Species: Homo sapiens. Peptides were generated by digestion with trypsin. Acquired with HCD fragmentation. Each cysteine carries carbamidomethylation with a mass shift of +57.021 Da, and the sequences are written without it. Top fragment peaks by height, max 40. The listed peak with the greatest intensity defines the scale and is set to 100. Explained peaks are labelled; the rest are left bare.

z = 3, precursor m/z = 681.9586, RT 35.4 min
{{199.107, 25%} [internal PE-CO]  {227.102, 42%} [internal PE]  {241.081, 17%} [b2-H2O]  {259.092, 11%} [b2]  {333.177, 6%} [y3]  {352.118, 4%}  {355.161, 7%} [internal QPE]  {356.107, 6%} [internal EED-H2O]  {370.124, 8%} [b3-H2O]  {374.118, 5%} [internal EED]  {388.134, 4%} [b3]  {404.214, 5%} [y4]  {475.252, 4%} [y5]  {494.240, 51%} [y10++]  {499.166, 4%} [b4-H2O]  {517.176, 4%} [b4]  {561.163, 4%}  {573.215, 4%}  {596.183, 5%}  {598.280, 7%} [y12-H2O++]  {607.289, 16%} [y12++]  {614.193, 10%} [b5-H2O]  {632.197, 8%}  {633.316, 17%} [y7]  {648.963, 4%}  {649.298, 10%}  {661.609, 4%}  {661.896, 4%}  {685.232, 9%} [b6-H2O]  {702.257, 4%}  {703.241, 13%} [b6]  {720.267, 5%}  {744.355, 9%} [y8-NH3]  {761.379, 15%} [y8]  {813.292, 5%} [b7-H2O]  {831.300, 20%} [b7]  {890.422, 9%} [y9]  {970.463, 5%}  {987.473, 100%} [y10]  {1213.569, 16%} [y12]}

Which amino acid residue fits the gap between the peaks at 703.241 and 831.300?
The gap comes to 128.059. The residue that fits is glutamine (Q), residue mass 128.059.

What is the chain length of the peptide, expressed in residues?
Length: 19 residues.

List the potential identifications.
EEEEDAQPEPEQGTAAGEK
Probability correct: 99%

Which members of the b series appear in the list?
b2, b3, b4, b6 and b7.

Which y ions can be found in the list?
y3, y4, y5, y7, y8, y9, y10 and y12.

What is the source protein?
Rhox homeobox family member 2 (RHOXF2, Q9BQY4), residues 41 to 59 (other genes whose proteins hold it: 1).